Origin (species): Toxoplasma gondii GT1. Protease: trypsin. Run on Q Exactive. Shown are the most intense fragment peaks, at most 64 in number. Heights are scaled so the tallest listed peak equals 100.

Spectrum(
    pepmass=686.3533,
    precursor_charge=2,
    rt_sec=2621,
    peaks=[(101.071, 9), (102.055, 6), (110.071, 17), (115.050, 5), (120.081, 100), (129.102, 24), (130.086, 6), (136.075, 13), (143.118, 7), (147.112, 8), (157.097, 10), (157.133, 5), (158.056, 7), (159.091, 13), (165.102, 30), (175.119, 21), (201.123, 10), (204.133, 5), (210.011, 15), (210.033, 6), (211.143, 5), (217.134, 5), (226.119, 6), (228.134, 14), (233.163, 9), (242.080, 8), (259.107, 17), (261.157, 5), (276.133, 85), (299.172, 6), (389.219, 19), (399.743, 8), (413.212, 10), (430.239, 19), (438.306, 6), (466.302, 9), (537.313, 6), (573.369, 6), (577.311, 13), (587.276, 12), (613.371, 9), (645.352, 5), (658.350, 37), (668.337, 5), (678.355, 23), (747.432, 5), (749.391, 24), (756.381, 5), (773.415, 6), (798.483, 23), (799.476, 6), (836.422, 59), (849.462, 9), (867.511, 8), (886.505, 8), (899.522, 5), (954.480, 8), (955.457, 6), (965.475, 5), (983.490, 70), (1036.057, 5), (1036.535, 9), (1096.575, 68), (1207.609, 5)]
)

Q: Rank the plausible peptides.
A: FQLFSATFPSAR
Posterior probability: 0.99

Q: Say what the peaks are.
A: y1 at 175.119 | y4 at 430.239 | y5 at 577.311 | y6 at 678.355 | y7 at 749.391 | y8 at 836.422 | y9 at 983.490 | y10 at 1096.575 | b2 at 276.133 | b3 at 389.219 | y4-NH3 at 413.212 | y9-H2O at 965.475 | y11-NH3 at 1207.609 | b2-NH3 at 259.107 | internal-LF-CO at 233.163 | internal-LF at 261.157 | imm(Q) at 101.071 | imm(F) at 120.081

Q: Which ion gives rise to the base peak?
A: The ion imm(F) accounts for m/z 120.081: the immonium ion of phenylalanine.

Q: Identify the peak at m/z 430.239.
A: At m/z 430.239 the ion is y4, which denotes the last 4 residues (PSAR), charge 1+.

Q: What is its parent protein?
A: Exportin-5 C-terminal domain-containing protein (TGGT1_288460, S7UPH0), residues 480 to 491.